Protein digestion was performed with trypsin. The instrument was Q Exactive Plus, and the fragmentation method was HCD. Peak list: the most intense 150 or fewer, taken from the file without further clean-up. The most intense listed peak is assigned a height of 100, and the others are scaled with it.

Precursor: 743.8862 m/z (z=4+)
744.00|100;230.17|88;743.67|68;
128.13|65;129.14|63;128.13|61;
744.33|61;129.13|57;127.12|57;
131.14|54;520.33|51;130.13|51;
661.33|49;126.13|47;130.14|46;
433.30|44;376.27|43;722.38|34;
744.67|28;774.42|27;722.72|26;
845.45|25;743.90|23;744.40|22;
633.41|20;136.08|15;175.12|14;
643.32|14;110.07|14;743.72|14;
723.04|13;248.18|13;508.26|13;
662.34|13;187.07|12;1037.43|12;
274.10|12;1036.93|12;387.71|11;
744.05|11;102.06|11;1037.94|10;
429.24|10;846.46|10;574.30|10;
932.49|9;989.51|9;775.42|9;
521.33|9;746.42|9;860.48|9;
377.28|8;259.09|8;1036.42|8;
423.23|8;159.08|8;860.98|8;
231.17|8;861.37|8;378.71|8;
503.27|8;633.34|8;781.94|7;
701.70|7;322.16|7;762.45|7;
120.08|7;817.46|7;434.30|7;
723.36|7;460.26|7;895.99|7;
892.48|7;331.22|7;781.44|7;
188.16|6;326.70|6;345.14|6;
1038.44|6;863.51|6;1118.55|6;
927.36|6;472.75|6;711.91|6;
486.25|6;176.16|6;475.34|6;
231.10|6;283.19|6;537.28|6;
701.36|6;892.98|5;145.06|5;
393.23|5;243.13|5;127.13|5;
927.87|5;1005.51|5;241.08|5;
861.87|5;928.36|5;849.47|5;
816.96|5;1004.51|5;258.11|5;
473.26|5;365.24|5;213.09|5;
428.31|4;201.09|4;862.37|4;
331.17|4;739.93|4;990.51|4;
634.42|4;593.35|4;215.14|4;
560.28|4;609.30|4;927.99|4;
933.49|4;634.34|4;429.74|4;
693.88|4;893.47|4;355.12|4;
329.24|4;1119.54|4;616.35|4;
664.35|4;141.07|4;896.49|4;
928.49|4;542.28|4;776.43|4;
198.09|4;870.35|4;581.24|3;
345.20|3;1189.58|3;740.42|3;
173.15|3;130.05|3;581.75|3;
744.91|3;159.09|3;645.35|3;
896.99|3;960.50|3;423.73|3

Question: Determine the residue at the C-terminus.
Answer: Lysine, symbol K.

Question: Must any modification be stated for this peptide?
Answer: Yes. What should be reported: a TMT 6/10/11-plex tag on the N-terminus, oxidation on M13, a TMT 6/10/11-plex tag on K14 and a TMT 6/10/11-plex tag on K22.

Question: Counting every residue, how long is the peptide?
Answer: It has 22 residues.

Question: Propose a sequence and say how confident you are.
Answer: [+229.1629]-TENSLASGEASAM[+15.9949]K[+229.1629]EETELSGK[+229.1629] [firm, 99%]

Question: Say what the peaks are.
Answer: E immonium (102.06) | reporter (126.13) | reporter (127.12) | reporter (127.13) | reporter (128.13) | reporter (128.13) | reporter (129.13) | reporter (129.14) | reporter (130.13) | reporter (130.14) | reporter (131.14) | intact tag (230.17) | intact tag+i (231.17) | internal GEA (258.11) | internal SGE (274.10) | b1 (331.22) | internal ASGE (345.14) | y1 (376.27) | y1+i (377.28) | y2 (433.30) | y2+i (434.30) | b2 (460.26) | y3 (520.33) | y3+i (521.33) | b3 (574.30) | internal K[+229.1629]EE (616.35) | a4 (633.34) | y4 (633.41) | internal M[+15.9949]K[+229.1629]E (634.34) | y4+i (634.42) | b4-H2O (643.32) | b4 (661.33) | b4+i (662.34) | y9²⁺ (739.93) | y9²⁺+i (740.42) | a5 (746.42) | y5 (762.45) | b5 (774.42) | b5+i (775.42) | b5+2i (776.43) | a6 (817.46) | b6 (845.45) | b6+i (846.46) | y12-CH4SO²⁺ (860.48) | y12-CH4SO²⁺+i (860.98) | y6 (863.51) | y12²⁺ (892.48) | y12²⁺+i (892.98) | y12²⁺+2i (893.47) | y13-CH4SO²⁺ (895.99) | y13-CH4SO²⁺+i (896.49) | y13-CH4SO²⁺+2i (896.99) | y13²⁺ (927.99) | y13²⁺+i (928.49) | b7 (932.49) | b7+i (933.49) | b8 (989.51) | b8+i (990.51) | b9 (1118.55) | b9+i (1119.54) | b10 (1189.58)